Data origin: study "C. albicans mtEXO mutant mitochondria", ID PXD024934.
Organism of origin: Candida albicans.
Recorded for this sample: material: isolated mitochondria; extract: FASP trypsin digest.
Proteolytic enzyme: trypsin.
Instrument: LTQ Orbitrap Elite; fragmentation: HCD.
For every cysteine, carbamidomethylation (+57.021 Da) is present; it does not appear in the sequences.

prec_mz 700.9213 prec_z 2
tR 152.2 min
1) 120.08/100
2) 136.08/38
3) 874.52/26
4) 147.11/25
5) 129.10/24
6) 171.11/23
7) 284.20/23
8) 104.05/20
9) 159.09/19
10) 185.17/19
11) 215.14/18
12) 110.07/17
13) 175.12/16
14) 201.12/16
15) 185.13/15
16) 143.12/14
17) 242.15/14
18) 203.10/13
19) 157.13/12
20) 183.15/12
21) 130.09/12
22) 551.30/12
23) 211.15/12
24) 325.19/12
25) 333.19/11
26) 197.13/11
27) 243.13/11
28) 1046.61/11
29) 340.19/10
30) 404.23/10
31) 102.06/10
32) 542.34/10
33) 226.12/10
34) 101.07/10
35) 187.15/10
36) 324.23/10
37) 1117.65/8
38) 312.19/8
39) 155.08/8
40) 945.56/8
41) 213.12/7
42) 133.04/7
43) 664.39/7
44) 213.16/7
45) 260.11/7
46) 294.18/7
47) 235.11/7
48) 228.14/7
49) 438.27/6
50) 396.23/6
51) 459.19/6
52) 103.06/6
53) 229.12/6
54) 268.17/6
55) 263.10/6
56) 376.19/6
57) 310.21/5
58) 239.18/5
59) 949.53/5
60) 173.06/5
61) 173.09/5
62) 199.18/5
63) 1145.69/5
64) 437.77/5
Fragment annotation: y1 (147.11); y2 (333.19); y3 (404.23); y4 (551.30); y5 (664.39); y7 (874.52); y7++ (437.77); y8 (945.56); y9 (1046.61); y10 (1117.65); b2 (171.11); b3 (284.20); y1-H2O (129.10); y1-NH3 (130.09); a2 (143.12); int GLA (242.15); int PIL (324.23); int PILFA (542.34); Imm-F (120.08); Imm-W (159.09)
Best candidate: LGLATAPILFAWK (prob. 99%)
Modifications: none
Mass error: +3.8 ppm
Species: Candida albicans
Precursor neutral mass: 1399.828 Da